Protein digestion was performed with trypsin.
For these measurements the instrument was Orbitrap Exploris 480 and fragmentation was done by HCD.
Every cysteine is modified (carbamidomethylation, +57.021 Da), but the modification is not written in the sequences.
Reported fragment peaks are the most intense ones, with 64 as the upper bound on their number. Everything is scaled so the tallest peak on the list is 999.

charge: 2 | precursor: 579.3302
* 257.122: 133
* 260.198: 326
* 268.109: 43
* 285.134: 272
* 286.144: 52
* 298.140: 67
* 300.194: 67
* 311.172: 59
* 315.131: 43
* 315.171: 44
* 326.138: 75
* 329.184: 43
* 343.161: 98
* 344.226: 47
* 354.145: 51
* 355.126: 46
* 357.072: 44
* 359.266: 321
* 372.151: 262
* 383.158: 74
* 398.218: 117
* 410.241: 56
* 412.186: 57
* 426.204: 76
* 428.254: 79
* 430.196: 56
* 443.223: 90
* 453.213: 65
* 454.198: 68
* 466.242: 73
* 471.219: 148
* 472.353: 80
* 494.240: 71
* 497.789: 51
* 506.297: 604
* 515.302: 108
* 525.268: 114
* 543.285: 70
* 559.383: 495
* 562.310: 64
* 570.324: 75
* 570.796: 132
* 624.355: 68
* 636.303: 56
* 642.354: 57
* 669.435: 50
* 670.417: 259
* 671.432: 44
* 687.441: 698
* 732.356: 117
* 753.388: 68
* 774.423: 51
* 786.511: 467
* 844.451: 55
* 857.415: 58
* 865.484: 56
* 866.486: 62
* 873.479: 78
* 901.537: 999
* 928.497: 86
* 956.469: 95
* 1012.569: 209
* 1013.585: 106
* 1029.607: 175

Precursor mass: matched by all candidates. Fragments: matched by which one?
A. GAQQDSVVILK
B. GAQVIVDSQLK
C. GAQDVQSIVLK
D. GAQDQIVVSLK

Option C, GAQDVQSIVLK. b and y ions matched in the spectrum: 6 for A, 5 for B, 12 for C and 7 for D.

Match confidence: 0.99
Annotated peaks:
y8	901.537
y6	687.441
y9-H2O++	506.297
y5	559.383
y7	786.511
y2	260.198
y3	359.266
b4	372.151
y6-NH3	670.417
y9-NH3	1012.569
b5	471.219
b3	257.122
y9++	515.302
int. QDV	343.161
a5	443.223
y4	472.353
int. VQSI	428.254
p-H2O++	570.324
b5-NH3	454.198
int. SIV	300.194
b5-H2O	453.213
int. QSI-H2O	311.172
int. DVQS	430.196
b4-H2O	354.145
y6-H2O	669.435
y6++	344.226
b4-NH3	355.126
int. AQD	315.131
int. QSI	329.184